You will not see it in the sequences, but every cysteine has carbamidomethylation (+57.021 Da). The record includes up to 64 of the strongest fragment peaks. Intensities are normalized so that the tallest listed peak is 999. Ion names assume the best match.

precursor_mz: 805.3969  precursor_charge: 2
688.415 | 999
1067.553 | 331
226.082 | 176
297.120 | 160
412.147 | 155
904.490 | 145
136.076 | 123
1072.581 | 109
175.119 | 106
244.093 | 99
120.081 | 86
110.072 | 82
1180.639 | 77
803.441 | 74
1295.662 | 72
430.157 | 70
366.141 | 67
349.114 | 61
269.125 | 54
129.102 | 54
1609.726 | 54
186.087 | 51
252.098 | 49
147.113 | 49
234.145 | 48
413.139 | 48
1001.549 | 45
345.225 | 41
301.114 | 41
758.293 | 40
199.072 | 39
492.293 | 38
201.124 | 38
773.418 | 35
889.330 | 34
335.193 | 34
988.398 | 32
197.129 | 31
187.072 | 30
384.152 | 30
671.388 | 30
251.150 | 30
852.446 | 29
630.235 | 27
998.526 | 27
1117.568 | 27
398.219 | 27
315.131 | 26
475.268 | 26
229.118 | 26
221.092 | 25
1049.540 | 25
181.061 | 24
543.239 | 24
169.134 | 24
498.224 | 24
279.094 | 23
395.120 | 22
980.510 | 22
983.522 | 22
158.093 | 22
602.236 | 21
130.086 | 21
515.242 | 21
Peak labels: y_6 688.42; y_9 1067.55; b_2-H2O 226.08; b_3-H2O 297.12; b_4-H2O 412.15; y_8 904.49; imm Y 136.08; y_1 175.12; b_2 244.09; imm F 120.08; y_10 1180.64; y_7 803.44; y_11 1295.66; b_4 430.16; internal NA 186.09; y_3 345.23; internal NAD 301.11; y_4 492.29; internal DI-CO 201.12; internal PV 197.13; internal AD 187.07; y_6-NH3 671.39; b_3 315.13; y_4-NH3 475.27; internal DI 229.12; y_9-H2O 1049.54; b_5 543.24; internal PV-CO 169.13; y_1-NH3 158.09
Match: ENADIYTDPVFGIR (99%)
Calculated monoisotopic mass: 1608.7784 Da | Error: +0.5 ppm | Share of listed intensity explained: 70% | Backbone bonds with an ion: 10 of 13 | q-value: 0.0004 | Observed mass: 1608.779 Da | Order not fixed by the main ion series: E1-N2, P9-V10, G12-I13

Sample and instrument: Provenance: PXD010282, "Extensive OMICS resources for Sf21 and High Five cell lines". Organisms in this study: Spodoptera frugiperda and Trichoplusia ni. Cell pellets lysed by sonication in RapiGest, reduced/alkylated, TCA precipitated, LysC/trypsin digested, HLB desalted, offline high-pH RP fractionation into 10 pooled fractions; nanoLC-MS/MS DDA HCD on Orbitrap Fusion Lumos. Experimental condition: strain: Sf21; material: cells; extract: tryptic peptides, high pH reversed-phase prefractionated; method: MaxQuant Andromeda peak list, HCD FTMS. For digestion, trypsin was used. Fragment peaks have been charge-reduced to 1+ wherever their charge could be determined.